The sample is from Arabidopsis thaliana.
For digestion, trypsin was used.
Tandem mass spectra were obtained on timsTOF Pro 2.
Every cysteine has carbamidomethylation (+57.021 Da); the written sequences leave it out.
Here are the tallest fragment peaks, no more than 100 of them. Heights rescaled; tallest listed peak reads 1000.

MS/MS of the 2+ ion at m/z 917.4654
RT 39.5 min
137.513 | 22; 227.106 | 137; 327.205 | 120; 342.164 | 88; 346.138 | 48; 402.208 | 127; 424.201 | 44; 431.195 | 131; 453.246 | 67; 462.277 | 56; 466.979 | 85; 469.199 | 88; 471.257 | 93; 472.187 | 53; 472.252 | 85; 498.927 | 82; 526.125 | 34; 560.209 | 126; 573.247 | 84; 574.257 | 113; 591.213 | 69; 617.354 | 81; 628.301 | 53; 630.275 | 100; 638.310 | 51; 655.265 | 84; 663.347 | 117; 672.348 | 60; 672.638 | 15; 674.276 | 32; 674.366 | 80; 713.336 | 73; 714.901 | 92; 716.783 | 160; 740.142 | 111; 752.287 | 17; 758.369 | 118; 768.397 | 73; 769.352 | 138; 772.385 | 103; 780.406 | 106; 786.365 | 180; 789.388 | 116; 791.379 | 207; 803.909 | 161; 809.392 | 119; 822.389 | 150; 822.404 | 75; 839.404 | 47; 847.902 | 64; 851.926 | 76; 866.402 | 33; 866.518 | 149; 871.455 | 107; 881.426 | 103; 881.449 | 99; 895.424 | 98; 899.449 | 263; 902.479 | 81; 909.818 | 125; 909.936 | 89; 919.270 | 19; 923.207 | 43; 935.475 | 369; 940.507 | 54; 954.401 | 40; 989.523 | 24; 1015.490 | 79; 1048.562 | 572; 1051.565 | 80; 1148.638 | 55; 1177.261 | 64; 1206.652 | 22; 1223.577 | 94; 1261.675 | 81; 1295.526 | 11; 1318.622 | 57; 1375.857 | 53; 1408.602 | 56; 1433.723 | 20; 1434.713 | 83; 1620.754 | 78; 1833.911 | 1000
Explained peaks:
internal GGVI 327.21
b6 573.25
b7 630.28
a9 758.37
b9 786.37
y8 822.39
y18-H2O++ 851.93
a10 871.46
b10-H2O 881.43
b10 899.45
y9 935.48
y10 1048.56
y13 1261.68
y15 1433.72
p 1833.91
Best candidate: LDATGN[Deamidated]GGVIIDSGTSVTR
Probability: 0.80
Alternative assignments: another sequence or form, 0.20